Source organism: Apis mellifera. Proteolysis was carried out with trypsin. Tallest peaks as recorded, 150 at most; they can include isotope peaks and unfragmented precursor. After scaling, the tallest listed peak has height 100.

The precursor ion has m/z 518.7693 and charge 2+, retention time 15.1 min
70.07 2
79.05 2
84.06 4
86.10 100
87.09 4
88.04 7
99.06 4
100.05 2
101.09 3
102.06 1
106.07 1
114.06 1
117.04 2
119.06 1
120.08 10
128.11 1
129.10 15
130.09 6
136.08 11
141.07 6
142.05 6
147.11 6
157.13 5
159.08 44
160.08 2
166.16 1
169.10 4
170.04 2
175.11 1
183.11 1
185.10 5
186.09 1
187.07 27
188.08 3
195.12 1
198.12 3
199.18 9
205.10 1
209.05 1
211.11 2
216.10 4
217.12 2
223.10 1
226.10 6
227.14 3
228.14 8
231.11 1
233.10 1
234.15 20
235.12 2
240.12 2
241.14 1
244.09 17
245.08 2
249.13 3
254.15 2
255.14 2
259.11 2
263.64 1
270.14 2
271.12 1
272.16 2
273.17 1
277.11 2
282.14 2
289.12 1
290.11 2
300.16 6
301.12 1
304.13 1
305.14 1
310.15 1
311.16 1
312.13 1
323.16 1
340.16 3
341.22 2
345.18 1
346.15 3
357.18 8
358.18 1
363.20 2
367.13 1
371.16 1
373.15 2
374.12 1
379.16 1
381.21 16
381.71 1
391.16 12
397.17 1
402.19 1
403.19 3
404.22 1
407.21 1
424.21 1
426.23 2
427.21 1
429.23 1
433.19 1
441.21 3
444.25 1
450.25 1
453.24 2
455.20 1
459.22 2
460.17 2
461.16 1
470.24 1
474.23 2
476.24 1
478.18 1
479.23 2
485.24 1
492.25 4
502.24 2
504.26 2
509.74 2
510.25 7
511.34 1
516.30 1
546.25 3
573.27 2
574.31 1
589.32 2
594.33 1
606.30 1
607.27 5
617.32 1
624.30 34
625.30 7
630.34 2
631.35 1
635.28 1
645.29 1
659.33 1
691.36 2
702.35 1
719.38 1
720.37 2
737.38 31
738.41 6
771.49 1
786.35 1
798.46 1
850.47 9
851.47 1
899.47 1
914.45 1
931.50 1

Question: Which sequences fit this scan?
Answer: {"DALLNEFSK": "99%"}

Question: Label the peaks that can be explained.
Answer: 147.11 (y1), 234.15 (y2), 381.21 (y3), 510.25 (y4), 624.30 (y5), 737.38 (y6), 850.47 (y7), 187.07 (b2), 300.16 (b3), 129.10 (y1-H2O), 130.09 (y1-NH3), 217.12 (y2-NH3), 363.20 (y3-H2O), 492.25 (y4-H2O), 606.30 (y5-H2O), 607.27 (y5-NH3), 719.38 (y6-H2O), 720.37 (y6-NH3), 282.14 (b3-H2O), 786.35 (b7-NH3), 88.04 (a1), 159.08 (a2), 272.16 (a3), 216.10 (internal-NE-CO), 228.14 (internal-LN), 244.09 (internal-NE), 259.11 (internal-EF-H2O), 277.11 (internal-EF), 341.22 (internal-LLN), 357.18 (internal-LNE), 373.15 (internal-NEF-H2O), 391.16 (internal-NEF), 86.10 (imm L/I), 120.08 (imm F), 160.08 (a2 isotope), 188.08 (b2 isotope), 358.18 (internal-LNE isotope), 625.30 (y5 isotope), 851.47 (y7 isotope)

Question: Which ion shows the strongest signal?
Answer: m/z 86.10 is due to imm L/I, that is, the immonium ion of leucine or isoleucine.

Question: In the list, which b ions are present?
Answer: b2 and b3.

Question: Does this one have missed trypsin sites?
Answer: No site was missed.

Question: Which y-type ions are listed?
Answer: y1, y2, y3, y4, y5, y6 and y7.